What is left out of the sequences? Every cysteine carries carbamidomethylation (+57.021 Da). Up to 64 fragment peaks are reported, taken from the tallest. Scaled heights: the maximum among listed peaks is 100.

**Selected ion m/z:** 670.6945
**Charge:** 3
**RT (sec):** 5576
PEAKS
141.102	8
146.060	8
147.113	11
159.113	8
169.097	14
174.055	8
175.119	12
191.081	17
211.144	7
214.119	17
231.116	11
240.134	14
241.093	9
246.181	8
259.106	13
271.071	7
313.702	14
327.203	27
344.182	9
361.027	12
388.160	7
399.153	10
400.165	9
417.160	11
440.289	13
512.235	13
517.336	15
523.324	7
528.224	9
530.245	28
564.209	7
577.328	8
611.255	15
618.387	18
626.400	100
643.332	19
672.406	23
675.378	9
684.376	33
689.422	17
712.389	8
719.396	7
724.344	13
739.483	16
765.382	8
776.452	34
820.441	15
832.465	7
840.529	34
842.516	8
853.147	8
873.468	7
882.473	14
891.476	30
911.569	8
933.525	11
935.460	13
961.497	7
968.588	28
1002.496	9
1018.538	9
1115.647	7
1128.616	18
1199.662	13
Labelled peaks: [(175.119, "y1 +R"), (626.400, "y6"), (313.702, "y6²⁺"), (739.483, "y7 +L"), (840.529, "y8 +T"), (911.569, "y9 +A"), (968.588, "y10 +G"), (1128.616, "y11 +C"), (1199.662, "y12 +A"), (684.376, "y14²⁺ +PA"), (417.160, "b4"), (530.245, "b5 +L"), (643.332, "b6 +I"), (675.378, "y14-H2O²⁺"), (961.497, "y19-NH3²⁺"), (399.153, "b4-H2O"), (512.235, "b5-H2O"), (141.102, "int(PA-CO)"), (169.097, "int(PA)"), (211.144, "int(IP)"), (240.134, "int(PAA)"), (344.182, "int(TEL)"), (400.165, "int(PAAC)"), (528.224, "int(PAACGA)")]
Top candidate: ADTELIPAACGATLPALGLR
Chance of being right: 99%
Error: +0.1 ppm
Cleavages seen: 11 of 19
Protein match: Valine--tRNA ligase (VARS1, P26640)
Position in protein: 103-122
Organism: Homo sapiens
Measured neutral mass: 2009.062 Da

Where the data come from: Sample from Homo sapiens. MS/MS fragmentation: HCD.